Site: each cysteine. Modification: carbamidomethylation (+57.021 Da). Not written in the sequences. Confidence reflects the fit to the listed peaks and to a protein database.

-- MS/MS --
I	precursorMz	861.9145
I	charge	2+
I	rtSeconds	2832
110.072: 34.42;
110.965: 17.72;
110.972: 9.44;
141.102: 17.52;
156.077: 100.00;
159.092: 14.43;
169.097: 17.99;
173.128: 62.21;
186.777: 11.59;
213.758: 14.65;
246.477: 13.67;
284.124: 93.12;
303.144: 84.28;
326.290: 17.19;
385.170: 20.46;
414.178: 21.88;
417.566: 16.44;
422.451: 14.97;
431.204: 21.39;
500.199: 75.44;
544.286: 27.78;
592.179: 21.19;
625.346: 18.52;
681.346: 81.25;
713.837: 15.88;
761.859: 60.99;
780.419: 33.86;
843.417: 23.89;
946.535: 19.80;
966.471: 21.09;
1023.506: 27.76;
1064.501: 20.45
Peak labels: 156.077 y1 +H | 303.144 y2 +F | 431.204 y3 +Q | 544.286 y4 +L | 681.346 y5 +H | 780.419 y6 +V | 1023.506 y8 +GW | 761.859 y13^2 | 414.178 y3-17 | 173.128 a2 | 141.102 internal-PA-28 | 169.097 internal-PA | 284.124 internal-PAD | 385.170 internal-PADT | 500.199 internal-PADTD | 110.072 imm. H | 159.092 imm. W
Sequence: SLPADTDGWVHLQFH
Chance of being right: 99%
Chemical formula: C79H111N21O23; Mass error: -1.0 ppm; Share of listed intensity explained: 76%; Bond coverage: 8 of 14; Protein match: Developmental pluripotency-associated protein 4 (DPPA4, Q7L190); Observed mass: 1721.814 Da

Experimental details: Biological source: Homo sapiens. Fragmentation was done with HCD.